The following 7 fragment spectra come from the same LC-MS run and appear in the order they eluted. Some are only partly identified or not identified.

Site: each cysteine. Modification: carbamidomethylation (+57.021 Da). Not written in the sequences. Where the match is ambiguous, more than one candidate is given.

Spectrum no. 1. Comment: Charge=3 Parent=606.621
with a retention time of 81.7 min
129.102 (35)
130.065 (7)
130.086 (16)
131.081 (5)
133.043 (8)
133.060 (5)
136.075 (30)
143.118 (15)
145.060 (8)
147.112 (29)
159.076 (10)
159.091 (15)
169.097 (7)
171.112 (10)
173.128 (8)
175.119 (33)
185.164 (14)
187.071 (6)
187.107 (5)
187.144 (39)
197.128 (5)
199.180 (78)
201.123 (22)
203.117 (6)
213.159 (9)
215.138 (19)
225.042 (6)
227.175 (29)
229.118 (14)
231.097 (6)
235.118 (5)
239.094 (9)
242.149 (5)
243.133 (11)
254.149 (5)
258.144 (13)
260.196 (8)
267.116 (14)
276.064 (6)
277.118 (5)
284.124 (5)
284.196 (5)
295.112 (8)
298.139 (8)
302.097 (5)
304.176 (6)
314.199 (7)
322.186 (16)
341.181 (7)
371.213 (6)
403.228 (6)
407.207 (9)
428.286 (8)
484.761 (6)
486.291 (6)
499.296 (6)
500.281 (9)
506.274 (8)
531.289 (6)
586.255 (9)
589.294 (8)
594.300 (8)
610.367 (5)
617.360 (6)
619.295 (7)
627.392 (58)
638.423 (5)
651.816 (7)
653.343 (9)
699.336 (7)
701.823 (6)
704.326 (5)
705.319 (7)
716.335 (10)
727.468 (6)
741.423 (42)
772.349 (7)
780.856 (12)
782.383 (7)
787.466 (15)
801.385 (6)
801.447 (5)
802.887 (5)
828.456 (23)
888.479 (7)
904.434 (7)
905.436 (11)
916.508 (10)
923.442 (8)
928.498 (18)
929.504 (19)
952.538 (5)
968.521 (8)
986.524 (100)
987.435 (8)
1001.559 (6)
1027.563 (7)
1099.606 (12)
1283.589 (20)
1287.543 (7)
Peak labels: -
Possible sequences: no reliable match

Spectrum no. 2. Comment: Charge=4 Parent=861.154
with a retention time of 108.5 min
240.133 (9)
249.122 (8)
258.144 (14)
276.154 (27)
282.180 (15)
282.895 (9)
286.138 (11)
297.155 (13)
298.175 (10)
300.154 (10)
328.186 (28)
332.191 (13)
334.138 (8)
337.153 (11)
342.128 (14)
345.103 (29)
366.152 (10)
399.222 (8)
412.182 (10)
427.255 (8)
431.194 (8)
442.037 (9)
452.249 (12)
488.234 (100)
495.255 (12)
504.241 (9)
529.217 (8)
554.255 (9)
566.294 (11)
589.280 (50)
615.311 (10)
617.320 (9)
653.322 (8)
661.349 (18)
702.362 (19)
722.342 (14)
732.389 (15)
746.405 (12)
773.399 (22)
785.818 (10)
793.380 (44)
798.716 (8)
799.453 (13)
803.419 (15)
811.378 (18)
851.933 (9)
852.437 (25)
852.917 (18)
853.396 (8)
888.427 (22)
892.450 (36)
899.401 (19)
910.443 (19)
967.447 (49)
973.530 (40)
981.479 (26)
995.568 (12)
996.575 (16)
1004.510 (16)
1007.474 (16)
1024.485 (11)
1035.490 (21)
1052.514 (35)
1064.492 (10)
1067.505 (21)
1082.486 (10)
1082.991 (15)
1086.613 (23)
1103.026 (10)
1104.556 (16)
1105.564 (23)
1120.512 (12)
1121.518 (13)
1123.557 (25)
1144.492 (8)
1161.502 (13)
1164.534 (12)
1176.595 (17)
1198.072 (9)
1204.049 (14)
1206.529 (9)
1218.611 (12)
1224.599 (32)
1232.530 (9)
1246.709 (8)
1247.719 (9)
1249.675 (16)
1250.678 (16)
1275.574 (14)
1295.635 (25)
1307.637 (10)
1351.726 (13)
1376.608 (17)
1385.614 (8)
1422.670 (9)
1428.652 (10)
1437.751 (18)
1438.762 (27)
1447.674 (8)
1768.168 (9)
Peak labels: -
Possible sequences: unidentified

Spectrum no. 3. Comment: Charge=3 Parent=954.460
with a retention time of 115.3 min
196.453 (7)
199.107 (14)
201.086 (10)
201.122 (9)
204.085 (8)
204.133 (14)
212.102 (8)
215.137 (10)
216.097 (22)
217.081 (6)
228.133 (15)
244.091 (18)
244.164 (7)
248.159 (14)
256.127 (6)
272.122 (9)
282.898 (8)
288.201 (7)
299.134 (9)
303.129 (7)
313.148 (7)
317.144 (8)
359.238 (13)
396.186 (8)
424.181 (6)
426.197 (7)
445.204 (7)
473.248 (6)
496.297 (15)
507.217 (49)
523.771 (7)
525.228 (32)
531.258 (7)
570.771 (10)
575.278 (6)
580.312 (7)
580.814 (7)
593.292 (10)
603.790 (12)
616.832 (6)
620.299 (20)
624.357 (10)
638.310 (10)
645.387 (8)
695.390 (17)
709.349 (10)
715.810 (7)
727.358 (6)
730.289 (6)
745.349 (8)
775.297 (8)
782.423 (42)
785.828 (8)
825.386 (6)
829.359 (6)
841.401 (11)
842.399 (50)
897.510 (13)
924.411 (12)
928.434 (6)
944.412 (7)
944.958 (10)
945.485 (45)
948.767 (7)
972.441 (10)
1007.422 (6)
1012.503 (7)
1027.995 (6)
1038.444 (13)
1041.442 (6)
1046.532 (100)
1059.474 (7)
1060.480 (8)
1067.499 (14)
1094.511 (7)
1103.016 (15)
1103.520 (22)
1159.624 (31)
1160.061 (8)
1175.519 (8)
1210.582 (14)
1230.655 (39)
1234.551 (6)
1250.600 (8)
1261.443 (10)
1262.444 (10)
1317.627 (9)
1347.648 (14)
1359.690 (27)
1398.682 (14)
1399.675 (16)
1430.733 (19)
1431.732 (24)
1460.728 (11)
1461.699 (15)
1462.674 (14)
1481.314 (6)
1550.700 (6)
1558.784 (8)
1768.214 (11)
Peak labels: -
Possible sequences: not identified

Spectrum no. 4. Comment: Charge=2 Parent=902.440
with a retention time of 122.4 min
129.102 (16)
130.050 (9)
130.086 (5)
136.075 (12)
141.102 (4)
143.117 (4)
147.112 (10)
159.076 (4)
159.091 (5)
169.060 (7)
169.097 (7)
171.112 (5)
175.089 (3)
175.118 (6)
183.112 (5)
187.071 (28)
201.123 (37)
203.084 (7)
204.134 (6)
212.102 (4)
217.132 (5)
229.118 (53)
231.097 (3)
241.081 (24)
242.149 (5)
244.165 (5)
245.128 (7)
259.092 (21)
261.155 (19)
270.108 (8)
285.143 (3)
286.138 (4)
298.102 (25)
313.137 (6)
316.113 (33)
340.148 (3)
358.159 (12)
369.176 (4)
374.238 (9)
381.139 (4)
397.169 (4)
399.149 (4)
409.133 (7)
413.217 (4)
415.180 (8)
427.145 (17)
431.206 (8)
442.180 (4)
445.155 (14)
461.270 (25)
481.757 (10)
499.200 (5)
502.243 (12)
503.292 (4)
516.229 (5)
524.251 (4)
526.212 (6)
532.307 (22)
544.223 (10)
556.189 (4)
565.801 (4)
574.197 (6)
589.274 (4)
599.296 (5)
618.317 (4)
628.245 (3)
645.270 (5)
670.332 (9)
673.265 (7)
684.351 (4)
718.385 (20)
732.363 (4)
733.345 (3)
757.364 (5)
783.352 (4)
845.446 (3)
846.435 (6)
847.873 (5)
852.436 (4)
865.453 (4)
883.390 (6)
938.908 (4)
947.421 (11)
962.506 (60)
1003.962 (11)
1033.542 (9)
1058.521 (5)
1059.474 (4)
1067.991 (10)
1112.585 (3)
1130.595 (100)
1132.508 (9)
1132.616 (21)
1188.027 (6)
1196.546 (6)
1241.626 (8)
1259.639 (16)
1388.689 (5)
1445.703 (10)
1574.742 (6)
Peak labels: -
Possible sequences: unidentified

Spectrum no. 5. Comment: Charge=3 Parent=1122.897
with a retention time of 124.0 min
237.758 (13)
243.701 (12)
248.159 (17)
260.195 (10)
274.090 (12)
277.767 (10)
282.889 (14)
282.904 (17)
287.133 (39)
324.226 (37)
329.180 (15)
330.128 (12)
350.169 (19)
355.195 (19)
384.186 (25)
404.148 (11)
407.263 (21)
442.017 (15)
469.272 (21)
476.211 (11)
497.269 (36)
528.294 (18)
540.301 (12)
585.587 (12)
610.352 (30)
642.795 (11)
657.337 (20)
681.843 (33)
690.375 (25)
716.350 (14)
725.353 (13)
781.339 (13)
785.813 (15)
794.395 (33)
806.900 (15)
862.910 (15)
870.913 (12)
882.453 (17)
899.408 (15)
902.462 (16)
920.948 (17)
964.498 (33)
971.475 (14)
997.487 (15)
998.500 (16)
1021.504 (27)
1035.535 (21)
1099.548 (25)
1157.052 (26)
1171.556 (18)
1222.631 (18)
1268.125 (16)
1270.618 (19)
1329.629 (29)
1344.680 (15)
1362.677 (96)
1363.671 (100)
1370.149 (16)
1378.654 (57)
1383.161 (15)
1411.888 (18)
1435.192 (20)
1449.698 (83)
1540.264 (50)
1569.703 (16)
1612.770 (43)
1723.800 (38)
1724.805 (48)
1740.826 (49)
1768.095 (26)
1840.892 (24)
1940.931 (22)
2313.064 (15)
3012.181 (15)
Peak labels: 260.195 is y2 +IK, 528.294 is y4 +MH, 657.337 is y5 +E, 794.395 is y6 +H, 964.498 is y8 +GL, 1035.535 is y9 +A, 1362.677 is y12 +PTE, 681.843 is y12++, 1449.698 is y13 +S, 725.353 is y13++, 1612.770 is y14 +Y, 1740.826 is y15 +Q, 870.913 is y15++, 1940.931 is y17 +TV, 1099.548 is y20++ +GTV, 1157.052 is y21++ +D, 1270.618 is y23++ +NL, 1378.654 is y25++ +TD, 1435.192 is y26++ +I, 1540.264 is y28++ +PL, 287.133 is b3 +SAQ, 384.186 is b4 +P, 497.269 is b5 +L, 610.352 is b6 +I, 1344.680 is y12-H2O, 716.350 is y13-H2O++, 1723.800 is y15-NH3, 1370.149 is y25-NH3++, 469.272 is a5, 324.226 is int. PLI, 329.180 is int. TVQ, 476.211 is int. QYSP, 540.301 is int. PLITD, 1363.671 is y12 M+1, 1724.805 is y15-NH3 M+1
Possible sequences:
* SAQPLITDNLDGTVTVQYSPTEAGLHEMHIK isolated at M+1 - 90%
Molecular formula: C146H233N39O50S

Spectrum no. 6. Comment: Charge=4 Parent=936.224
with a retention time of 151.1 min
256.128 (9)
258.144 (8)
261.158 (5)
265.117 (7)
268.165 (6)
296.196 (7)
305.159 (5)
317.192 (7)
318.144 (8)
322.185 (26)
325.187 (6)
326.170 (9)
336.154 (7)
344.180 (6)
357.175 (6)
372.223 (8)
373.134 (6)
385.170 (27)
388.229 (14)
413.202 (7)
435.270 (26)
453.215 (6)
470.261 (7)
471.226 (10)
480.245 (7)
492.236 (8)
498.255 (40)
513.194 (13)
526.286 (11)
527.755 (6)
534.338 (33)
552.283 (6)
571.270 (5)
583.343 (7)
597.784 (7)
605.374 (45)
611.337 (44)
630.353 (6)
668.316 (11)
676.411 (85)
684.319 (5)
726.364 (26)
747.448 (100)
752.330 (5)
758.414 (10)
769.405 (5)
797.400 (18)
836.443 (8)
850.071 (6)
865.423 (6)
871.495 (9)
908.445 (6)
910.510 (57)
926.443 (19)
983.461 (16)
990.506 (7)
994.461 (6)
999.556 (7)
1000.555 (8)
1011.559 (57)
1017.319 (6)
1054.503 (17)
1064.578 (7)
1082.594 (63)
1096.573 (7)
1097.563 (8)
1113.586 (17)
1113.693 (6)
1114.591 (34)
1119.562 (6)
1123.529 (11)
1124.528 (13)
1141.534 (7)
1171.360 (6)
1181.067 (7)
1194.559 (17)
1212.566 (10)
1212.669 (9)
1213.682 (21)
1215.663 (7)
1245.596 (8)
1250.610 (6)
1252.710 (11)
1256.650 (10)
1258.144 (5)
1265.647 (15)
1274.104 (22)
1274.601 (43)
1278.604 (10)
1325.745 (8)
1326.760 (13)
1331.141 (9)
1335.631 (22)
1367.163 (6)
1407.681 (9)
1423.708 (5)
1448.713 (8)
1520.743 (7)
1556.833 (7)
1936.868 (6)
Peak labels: 322.185 is y2 +FR, 435.270 is y3 +L, 534.338 is y4 +V, 605.374 is y5 +A, 676.411 is y6 +A, 747.448 is y7 +A, 910.510 is y8 +Y, 1011.559 is y9 +T, 1082.594 is y10 +A, 1252.710 is y12 +GI, 1265.647 is y23++, 256.128 is b3 +PSA, 385.170 is b4 +E, 498.255 is b5 +L, 611.337 is b6 +I, 726.364 is b7 +D, 797.400 is b8 +A, 926.443 is b9 +E, 983.461 is b10 +G, 1054.503 is b11 +A, 1141.534 is b12 +S, 1212.566 is b13 +A, 1181.067 is b23++, 1245.596 is b24++ +E, 1274.104 is b25++ +G, 305.159 is y2-NH3, 1064.578 is y10-H2O, 1256.650 is y23-H2O++, 480.245 is b5-H2O, 1123.529 is b12-H2O, 1194.559 is b13-H2O, 1407.681 is b28-H2O++, 357.175 is a4, 470.261 is a5, 583.343 is a6, 769.405 is a8, 261.158 is int. LF, 265.117 is int. TY, 318.144 is int. ATY-H2O, 336.154 is int. ATY, 373.134 is int. DAEG, 471.226 is int. PLME, 1124.528 is b12-H2O M+1, 1274.601 is b25++ M+1
Possible sequences:
* PSAELIDAEGASAPLMELLHSNNEGIATYAAAVLFR - 90%
Molecular formula: C165H261N43O54S

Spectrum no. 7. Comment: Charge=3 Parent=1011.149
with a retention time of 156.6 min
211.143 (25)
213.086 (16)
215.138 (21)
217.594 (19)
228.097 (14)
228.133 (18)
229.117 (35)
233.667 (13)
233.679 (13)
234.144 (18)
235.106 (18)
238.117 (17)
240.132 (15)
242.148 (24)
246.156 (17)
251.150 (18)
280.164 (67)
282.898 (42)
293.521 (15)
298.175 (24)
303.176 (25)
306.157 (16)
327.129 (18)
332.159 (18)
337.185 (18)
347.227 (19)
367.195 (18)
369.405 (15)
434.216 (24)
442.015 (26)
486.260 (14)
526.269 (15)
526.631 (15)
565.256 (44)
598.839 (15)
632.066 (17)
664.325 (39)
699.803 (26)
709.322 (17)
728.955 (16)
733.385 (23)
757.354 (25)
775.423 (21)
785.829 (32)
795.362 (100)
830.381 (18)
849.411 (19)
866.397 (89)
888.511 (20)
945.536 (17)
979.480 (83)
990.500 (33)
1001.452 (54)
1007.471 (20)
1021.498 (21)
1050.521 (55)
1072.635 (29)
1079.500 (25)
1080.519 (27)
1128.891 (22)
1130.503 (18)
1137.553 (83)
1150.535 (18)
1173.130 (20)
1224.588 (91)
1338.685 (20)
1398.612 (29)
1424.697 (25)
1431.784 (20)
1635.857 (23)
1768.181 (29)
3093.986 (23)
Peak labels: -
Possible sequences: no peptide assigned

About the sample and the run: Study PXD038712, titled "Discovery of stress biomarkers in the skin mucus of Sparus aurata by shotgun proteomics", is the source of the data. The sample under study is from Sparus aurata. Sample details: material: skin mucus; treatment: hypoxia. Proteins were proteolysed with trypsin. Note that the instrument was Q Exactive.